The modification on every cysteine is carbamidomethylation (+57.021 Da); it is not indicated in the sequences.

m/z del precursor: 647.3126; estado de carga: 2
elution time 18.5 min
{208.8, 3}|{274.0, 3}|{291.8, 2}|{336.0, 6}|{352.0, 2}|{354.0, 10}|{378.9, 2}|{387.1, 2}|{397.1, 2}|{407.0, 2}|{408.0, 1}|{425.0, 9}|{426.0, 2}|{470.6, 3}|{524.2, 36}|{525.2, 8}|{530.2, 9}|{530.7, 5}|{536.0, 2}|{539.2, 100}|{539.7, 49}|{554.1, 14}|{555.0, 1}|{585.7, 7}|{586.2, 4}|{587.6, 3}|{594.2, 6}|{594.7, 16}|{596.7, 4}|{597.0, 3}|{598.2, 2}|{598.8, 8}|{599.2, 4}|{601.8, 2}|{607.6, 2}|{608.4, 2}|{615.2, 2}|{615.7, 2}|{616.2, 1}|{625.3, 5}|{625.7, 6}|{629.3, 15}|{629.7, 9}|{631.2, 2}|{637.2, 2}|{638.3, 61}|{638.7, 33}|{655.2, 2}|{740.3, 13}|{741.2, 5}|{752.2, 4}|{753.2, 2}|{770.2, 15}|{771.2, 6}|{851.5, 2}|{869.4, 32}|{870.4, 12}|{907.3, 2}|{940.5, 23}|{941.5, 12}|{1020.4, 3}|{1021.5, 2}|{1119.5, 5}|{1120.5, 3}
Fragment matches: y(2) 274.0 | y(4) 524.2 | y(6) 740.3 | y(7) 869.4 | y(8) 940.5 | y(8)++ 470.6 | y(9)++ 539.2 | y(10)++ 596.7 | b(3) 354.0 | b(4) 425.0 | b(5) 554.1 | b(6) 655.2 | b(7) 770.2 | b(8) 907.3 | b(9) 1020.4 | b(10) 1119.5 | y(7)-H2O 851.5 | y(9)-H2O++ 530.2 | b(3)-H2O 336.0 | b(7)-H2O 752.2 | p-H2O++ 638.3 | b(4) 13C 426.0 | y(4) 13C 525.2 | b(5) 13C 555.0 | y(6) 13C 741.2 | b(7)-H2O 13C 753.2 | b(7) 13C 771.2 | y(7) 13C 870.4 | y(8) 13C 941.5 | b(9) 13C 1021.5 | b(10) 13C 1120.5
Best match: TDHAETDHLVR (confidence 0.99)
Chemical formula: C53H84N18O20; Calculated monoisotopic mass: 1292.6109 Da; Explained intensity: 67%; Backbone bonds with an ion: 10 of 10; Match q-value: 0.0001; Stretches of unproven order: none

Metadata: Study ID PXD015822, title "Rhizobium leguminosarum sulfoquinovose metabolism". The sample under study is from Rhizobium cf. leguminosarum. The study examines how Rhizobium leguminosarum metabolises sulfoquinovose by comparing whole-cell proteomes of cultures grown with and without sulfoquinovose. Five biological replicates per growth condition were analysed by label-free quantification. Sample conditions: material: whole cell lysate; treatment: sulfoquinovose. The protease here was trypsin. For these measurements the instrument was LTQ Orbitrap Elite and fragmentation was done by CID. MS2 resolution: low (0.5 m/z tolerance).